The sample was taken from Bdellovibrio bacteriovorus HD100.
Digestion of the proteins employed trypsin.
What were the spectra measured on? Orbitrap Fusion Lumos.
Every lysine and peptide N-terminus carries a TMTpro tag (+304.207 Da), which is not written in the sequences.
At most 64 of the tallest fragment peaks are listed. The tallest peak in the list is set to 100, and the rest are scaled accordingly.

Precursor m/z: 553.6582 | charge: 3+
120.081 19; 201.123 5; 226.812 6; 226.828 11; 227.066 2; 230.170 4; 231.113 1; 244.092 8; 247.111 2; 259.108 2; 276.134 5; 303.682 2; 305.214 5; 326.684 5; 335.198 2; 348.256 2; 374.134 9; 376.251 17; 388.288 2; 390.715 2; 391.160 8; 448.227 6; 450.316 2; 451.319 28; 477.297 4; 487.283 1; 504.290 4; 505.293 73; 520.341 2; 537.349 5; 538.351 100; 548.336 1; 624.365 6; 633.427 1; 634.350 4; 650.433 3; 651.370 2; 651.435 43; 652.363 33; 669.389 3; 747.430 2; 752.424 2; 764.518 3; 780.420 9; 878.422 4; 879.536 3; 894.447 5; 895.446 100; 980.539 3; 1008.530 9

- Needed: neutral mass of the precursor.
  In daltons, 1657.953, from (m/z − 1.00728) × 3.

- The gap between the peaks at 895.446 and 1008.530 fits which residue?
  The peaks are 113.084 apart, matching leucine or isoleucine (L/I) with residue mass 113.084.

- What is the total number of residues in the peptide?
  The peptide has 9 residues.

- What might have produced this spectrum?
  1) AEFQDIISK	0.99

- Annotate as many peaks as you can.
  * 451.319 = y1+
* 538.351 = y2+
* 651.435 = y3+
* 764.518 = y4+
* 376.251 = b1+
* 505.293 = b2+
* 652.363 = b3+
* 780.420 = b4+
* 895.446 = b5+
* 1008.530 = b6+
* 520.341 = y2-H2O+
* 633.427 = y3-H2O+
* 487.283 = b2-H2O+
* 634.350 = b3-H2O+
* 878.422 = b5-NH3+
* 348.256 = a1+
* 477.297 = a2+
* 624.365 = a3+
* 752.424 = a4+
* 980.539 = a6+
* 201.123 = int. IS
* 244.092 = int. QD
* 276.134 = int. FQ
* 391.160 = int. FQD
* 120.081 = F immonium
* 305.214 = whole tag

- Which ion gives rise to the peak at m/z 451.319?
  m/z 451.319 represents y1+, namely the last residue (K), charge 1+.

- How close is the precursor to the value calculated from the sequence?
  Calculated m/z: 553.6585; error: -0.5 ppm.

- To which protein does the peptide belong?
  Flagellar hook protein FlgE (flgE, Q6MHY9), residues 41 to 49.